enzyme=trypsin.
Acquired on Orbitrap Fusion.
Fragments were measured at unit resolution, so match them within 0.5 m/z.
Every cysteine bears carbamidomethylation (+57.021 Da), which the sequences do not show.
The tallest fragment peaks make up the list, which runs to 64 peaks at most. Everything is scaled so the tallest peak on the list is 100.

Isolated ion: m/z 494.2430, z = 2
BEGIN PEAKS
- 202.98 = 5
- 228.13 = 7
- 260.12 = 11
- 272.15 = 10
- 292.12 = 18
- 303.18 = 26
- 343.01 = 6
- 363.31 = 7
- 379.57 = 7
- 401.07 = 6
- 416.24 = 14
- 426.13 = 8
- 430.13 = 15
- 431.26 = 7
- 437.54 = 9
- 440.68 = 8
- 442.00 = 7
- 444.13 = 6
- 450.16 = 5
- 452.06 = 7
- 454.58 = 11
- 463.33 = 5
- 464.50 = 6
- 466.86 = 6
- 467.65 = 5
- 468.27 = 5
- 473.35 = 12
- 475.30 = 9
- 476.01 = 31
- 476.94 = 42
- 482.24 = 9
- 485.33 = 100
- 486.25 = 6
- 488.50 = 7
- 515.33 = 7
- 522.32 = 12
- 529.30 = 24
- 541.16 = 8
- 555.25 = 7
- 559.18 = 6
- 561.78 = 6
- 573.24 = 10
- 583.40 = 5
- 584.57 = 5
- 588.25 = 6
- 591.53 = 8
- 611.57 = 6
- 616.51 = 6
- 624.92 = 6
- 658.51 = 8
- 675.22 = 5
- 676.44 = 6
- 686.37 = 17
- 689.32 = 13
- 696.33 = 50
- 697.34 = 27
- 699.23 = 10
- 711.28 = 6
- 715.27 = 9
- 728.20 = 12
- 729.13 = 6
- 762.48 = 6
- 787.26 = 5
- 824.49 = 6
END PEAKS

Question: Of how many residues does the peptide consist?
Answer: 8 residues in total.

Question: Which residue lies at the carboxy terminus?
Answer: That is lysine (K).

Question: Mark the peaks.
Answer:
m/z 260.12: y2 +LK
m/z 522.32: y4 +FD
m/z 696.33: y6 +SS
m/z 824.49: y7 +Q
m/z 292.12: b2 +YQ
m/z 728.20: b6
m/z 711.28: b6-17
m/z 485.33: p-18^2+
m/z 697.34: y6 isotope
m/z 729.13: b6 isotope

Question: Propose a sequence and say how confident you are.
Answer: YQSSFDLK
Posterior probability: 0.90

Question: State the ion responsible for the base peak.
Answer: Ion p-18^2+ is the peak at m/z 485.33: the whole peptide after loss of water.

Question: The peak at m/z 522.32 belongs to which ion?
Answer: The ion y4 accounts for m/z 522.32: the last 4 residues (FDLK), charge 1+.

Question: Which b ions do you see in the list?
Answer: b2 and b6.

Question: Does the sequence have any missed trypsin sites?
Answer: Missed sites: 0.